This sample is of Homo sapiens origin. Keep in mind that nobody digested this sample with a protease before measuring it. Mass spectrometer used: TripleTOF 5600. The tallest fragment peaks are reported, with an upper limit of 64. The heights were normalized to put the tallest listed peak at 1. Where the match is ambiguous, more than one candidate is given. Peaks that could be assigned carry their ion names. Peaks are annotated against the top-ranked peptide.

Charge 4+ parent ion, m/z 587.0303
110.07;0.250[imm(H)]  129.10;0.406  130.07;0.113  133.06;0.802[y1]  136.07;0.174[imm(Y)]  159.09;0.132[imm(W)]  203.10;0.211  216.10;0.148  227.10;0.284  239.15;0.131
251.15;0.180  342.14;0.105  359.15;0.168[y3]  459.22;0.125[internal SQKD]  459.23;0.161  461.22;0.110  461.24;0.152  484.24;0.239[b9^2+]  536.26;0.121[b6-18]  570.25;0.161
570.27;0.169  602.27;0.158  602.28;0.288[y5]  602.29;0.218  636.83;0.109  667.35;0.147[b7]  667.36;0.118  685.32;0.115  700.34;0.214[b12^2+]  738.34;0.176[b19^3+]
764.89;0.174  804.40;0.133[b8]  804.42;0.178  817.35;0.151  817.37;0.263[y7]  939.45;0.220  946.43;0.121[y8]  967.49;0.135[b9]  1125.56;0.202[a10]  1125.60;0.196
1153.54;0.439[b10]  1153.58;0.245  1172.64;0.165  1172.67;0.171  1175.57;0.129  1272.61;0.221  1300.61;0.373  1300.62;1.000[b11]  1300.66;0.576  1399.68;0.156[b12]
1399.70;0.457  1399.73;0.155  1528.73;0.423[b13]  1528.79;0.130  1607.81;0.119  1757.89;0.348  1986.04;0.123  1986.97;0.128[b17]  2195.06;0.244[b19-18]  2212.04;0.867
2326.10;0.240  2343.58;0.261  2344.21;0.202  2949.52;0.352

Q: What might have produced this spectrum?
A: GSGSKHLHYWFVESQKDPEN (confident)

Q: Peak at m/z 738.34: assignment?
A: What appears at m/z 738.34 is b19^3+, namely the first 19 residues (GSGSKHLHYWFVESQKDPE), charge 3+.

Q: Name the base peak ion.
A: m/z 1300.62 = b11; the first 11 residues (GSGSKHLHYWF), charge 1+.

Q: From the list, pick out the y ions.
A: y1, y3, y5, y7 and y8.

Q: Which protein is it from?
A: Lysosomal protective protein (CTSA, P10619), residues 56 to 75.